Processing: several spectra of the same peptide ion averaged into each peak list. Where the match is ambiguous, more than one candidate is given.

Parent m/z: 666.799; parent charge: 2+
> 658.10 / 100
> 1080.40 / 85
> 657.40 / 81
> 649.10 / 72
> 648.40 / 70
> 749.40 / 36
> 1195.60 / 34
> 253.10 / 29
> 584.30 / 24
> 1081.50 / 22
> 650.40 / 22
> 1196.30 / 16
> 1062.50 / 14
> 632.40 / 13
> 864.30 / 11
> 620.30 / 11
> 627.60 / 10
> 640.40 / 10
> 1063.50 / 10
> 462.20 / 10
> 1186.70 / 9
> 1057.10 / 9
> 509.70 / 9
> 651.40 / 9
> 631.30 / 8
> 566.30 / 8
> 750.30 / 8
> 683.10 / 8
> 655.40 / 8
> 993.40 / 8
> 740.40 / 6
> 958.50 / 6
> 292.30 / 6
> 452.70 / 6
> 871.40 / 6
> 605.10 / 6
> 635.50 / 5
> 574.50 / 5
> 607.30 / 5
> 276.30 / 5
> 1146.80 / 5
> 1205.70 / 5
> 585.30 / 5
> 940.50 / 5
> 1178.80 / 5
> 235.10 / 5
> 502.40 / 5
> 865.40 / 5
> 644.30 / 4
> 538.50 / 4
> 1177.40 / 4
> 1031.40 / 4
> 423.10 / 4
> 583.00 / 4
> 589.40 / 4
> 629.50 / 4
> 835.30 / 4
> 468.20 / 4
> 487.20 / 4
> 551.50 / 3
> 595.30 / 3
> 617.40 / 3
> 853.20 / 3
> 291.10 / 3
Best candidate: HDSEDVSTSVEK
Confidence: firm, 99%
Mods: none | Formula: C53H85N15O25 | Protein: Uncharacterized protein P8B7.02 (SPBP8B7.02, O94252) | Protein positions: 226-237 | Species: Schizosaccharomyces pombe | Order taken from the database: S7-T8
Identified fragments:
> 658.10 / 100 precursor-H2O++
> 1080.40 / 85 y10
> 657.40 / 81 ?
> 649.10 / 72 ?
> 648.40 / 70 ?
> 749.40 / 36 y7
> 1195.60 / 34 y11
> 253.10 / 29 b2
> 584.30 / 24 b5
> 1081.50 / 22 y10 13C
> 650.40 / 22 y6
> 1196.30 / 16 ?
> 1062.50 / 14 y10-H2O
> 632.40 / 13 y6-H2O
> 864.30 / 11 y8
> 620.30 / 11 ?
> 627.60 / 10 ?
> 640.40 / 10 ?
> 1063.50 / 10 y10-H2O 13C
> 462.20 / 10 y4
> 1186.70 / 9 b11
> 1057.10 / 9 ?
> 509.70 / 9 ?
> 651.40 / 9 y6 13C
> 631.30 / 8 ?
> 566.30 / 8 b5-H2O
> 750.30 / 8 y7 13C
> 683.10 / 8 b6
> 655.40 / 8 ?
> 993.40 / 8 y9
> 740.40 / 6 ?
> 958.50 / 6 b9
> 292.30 / 6 ?
> 452.70 / 6 ?
> 871.40 / 6 b8
> 605.10 / 6 ?
> 635.50 / 5 ?
> 574.50 / 5 ?
> 607.30 / 5 ?
> 276.30 / 5 y2
> 1146.80 / 5 ?
> 1205.70 / 5 ?
> 585.30 / 5 b5 13C
> 940.50 / 5 b9-H2O
> 1178.80 / 5 ?
> 235.10 / 5 b2-H2O
> 502.40 / 5 ?
> 865.40 / 5 y8 13C
> 644.30 / 4 ?
> 538.50 / 4 ?
> 1177.40 / 4 y11-H2O
> 1031.40 / 4 ?
> 423.10 / 4 ?
> 583.00 / 4 ?
> 589.40 / 4 ?
> 629.50 / 4 ?
> 835.30 / 4 ?
> 468.20 / 4 ?
> 487.20 / 4 ?
> 551.50 / 3 ?
> 595.30 / 3 ?
> 617.40 / 3 ?
> 853.20 / 3 b8-H2O
> 291.10 / 3 ?

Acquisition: The sample was taken from Schizosaccharomyces pombe. For these spectra the fragmentation method was CID. Low-resolution MS/MS; allow 0.5 m/z on fragment masses.